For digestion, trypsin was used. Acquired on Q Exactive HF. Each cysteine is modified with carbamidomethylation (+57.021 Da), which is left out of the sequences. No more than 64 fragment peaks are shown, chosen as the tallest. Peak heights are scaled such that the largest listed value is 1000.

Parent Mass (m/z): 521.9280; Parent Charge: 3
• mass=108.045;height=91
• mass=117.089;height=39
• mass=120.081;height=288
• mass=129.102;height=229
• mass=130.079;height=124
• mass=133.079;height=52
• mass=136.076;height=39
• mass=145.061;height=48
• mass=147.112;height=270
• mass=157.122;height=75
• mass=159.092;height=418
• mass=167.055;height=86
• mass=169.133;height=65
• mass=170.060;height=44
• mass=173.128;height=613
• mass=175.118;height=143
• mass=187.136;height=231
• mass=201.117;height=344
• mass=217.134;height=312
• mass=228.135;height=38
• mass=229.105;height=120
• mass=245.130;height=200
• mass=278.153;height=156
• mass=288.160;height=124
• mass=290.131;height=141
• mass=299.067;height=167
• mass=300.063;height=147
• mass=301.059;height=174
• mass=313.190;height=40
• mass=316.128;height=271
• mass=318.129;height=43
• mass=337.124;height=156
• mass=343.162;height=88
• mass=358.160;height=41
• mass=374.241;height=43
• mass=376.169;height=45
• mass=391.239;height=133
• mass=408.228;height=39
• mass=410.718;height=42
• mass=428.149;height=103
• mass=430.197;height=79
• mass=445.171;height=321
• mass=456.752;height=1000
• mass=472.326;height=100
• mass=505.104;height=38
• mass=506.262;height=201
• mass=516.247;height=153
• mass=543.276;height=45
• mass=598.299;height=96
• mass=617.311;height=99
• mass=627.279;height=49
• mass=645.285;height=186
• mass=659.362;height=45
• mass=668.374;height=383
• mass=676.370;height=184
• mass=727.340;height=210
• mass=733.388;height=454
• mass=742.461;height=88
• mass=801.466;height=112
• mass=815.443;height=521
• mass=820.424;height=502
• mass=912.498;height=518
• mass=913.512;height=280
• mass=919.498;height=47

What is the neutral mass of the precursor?
Using (m/z − 1.00728) × 3, the mass is 1562.762 Da.

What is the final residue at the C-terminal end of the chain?
K, that is, lysine.

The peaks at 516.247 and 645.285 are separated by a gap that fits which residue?
Gap: 129.038 | Match: glutamate (E) | Residue mass: 129.043

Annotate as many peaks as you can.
[(147.112, "y1+"), (278.153, "y2+"), (391.239, "y3+"), (506.262, "y4+"), (676.370, "y6+"), (733.388, "y7+"), (820.424, "y8+"), (410.718, "y8++"), (919.498, "y9+"), (516.247, "b4+"), (645.285, "b5+"), (129.102, "y1-H2O+"), (627.279, "b5-H2O+"), (173.128, "a2+"), (228.135, "GGL internal"), (343.162, "GGLD internal"), (358.160, "EEV internal"), (445.171, "WEE internal"), (159.092, "imm(W)")]

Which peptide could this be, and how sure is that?
1) TVWEEVSGGLDIMK 0.99